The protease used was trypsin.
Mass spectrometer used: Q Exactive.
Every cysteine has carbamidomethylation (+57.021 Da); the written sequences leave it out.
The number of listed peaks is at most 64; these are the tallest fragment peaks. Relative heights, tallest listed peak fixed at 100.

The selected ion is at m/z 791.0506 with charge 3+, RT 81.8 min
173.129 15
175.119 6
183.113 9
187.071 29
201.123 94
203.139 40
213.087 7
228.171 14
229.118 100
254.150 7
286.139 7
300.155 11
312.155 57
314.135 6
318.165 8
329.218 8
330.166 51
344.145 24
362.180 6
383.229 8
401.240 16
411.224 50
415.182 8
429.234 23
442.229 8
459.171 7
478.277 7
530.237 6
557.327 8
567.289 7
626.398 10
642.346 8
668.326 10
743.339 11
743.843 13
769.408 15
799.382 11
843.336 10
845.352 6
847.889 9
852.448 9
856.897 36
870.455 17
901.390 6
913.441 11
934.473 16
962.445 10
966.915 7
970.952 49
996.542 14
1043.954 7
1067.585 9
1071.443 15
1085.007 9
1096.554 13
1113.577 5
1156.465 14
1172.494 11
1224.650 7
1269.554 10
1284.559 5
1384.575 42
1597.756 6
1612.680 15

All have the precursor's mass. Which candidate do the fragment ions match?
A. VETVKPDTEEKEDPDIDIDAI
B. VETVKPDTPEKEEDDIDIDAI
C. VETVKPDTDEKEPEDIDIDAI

Final answer: B, VETVKPDTPEKEEDDIDIDAI. The b and y ions that match come to 14 for A, 16 for B and 14 for C.

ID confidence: 99%
Fragment ions:
187.071,int. DA
201.123,a(2)
203.139,y(2)
213.087,int. PD
228.171,int. VK
229.118,b(2)
300.155,y(3)-18
312.155,b(3)-18
314.135,int. PDT
318.165,y(3)
329.218,int. TVK
330.166,b(3)
344.145,int. DDI
401.240,a(4)
411.224,b(4)-18
415.182,int. DIDA
429.234,b(4)
442.229,int. KPDT
459.171,int. DDID
557.327,b(5)
668.326,int. PDTPEK
769.408,b(7)
799.382,b(14)^2
847.889,b(15)-18^2
852.448,b(8)-18
856.897,b(15)^2
870.455,b(8)
913.441,b(16)^2
962.445,b(17)-17^2
970.952,b(17)^2
1085.007,b(19)^2
1096.554,b(10)
1224.650,b(11)
1597.756,b(14)